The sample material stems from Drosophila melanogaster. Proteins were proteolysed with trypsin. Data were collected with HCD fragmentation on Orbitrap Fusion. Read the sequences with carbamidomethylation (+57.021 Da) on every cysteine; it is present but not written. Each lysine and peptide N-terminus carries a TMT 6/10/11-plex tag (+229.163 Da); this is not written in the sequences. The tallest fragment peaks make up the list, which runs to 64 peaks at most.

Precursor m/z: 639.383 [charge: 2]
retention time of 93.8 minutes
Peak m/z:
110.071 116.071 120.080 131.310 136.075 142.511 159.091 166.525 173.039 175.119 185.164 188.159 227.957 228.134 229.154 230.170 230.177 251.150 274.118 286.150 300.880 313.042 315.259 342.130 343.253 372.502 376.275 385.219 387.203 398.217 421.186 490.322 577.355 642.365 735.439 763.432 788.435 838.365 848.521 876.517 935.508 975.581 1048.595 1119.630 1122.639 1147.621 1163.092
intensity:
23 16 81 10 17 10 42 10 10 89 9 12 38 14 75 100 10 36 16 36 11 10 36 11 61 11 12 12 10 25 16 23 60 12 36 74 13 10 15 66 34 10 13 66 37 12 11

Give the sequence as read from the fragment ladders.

For precursor m/z 639.383 and charge 2+: neutral mass 1276.751 Da.

y series | from C-terminus | start H2O + H+ (19.018):
y1 175.119: +156.101 = R
y? 788.435: +613.316 = residues left unassigned
y? 935.508: +147.073 = F
From: last y ion; to: whole peptide (MH+); difference: 342.25 = L/I with the terminal +229.16

The b-ion series, read from the N-terminus, with a start of 1.007 (one proton):
b1 343.253: +342.246 = L/I with the terminal +229.16
b2 490.322: +147.069 = F
b3 577.355: +87.033 = S
b4 763.432: +186.077 = W
b5 876.517: +113.085 = L/I
b6 975.581: +99.064 = V
Subtract the last b ion from the whole peptide (MH+, less water): 284.17 = maybe Q + R; order not shown

Across the two ladders, b 975.581 to the complement of y 175.119: 128.07 = Q

The peptide in the match is LFSWLVQR, at 1276.749 Da by calculation. The ladders do not distinguish L from I.

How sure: 0.99
Marked peaks: 175.119 -> y1, 788.435 -> y6, 935.508 -> y7, 343.253 -> b1, 490.322 -> b2, 577.355 -> b3, 763.432 -> b4, 876.517 -> b5, 975.581 -> b6, 286.150 -> y2-NH3, 385.219 -> y3-NH3, 315.259 -> a1, 735.439 -> a4, 848.521 -> a5, 228.134 -> VQ internal, 274.118 -> SW internal, 387.203 -> SWL internal, 421.186 -> FSW internal, 120.080 -> imm. F, 159.091 -> imm. W, 230.170 -> cleaved tag